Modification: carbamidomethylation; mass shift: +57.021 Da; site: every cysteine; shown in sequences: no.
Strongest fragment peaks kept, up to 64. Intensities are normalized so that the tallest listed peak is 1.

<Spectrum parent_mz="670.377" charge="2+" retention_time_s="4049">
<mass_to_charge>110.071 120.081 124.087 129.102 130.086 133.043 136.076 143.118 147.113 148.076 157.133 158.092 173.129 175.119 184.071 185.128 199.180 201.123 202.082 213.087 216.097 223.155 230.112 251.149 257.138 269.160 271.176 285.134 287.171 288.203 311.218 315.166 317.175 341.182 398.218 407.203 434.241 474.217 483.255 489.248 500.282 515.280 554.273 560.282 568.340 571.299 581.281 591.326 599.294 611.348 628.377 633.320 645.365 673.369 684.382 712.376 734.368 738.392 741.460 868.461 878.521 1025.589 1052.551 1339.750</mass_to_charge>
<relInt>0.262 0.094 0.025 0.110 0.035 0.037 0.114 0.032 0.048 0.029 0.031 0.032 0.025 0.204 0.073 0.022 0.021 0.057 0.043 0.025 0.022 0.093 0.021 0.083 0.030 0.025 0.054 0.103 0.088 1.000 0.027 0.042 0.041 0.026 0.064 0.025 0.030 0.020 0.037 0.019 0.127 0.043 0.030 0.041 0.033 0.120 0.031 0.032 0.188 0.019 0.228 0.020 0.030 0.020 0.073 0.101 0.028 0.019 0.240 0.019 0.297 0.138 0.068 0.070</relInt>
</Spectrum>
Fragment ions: 288.203 is y2 | 878.521 is y7 | 110.071 is immonium H | 741.460 is y6 | 628.377 is y5 | 175.119 is y1 | 599.294 is b6 | 1025.589 is y8 | 500.282 is y4 | 571.299 is a6 | 285.134 is int. FH | 712.376 is b7 | 120.081 is immonium F | 223.155 is int. HI-CO | 287.171 is a4 | 251.149 is int. HI | 684.382 is a7 | 184.071 is b3-H2O | 1339.750 is p | 1052.551 is b10 | 398.218 is int. LFH | 271.176 is y2-NH3 | 202.082 is b3 | 315.166 is b4 | 483.255 is y4-NH3 | 158.092 is y1-NH3 | 581.281 is b6-H2O | 257.138 is int. FH-CO | 341.182 is int. KPD | 213.087 is int. PD | 611.348 is y5-NH3
Call: GSGLFHIKPDLR, near certain, 99%
Mods: none
Monoisotopic mass: 1338.7408 Da
Intensity explained: 78%
Cleavages seen: 8 of 11
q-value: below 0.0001
Source protein: NADH-cytochrome b5 reductase (G4LXR9)
Position in protein: 156-167
Residues the ladder does not order: G1-G3, P9-D10

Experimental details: Organism of origin: Schistosoma mansoni. The sample: material: male posterior third (back end); time: adult, 45 days after mouse infection; sex: male. Proteins were proteolysed with trypsin.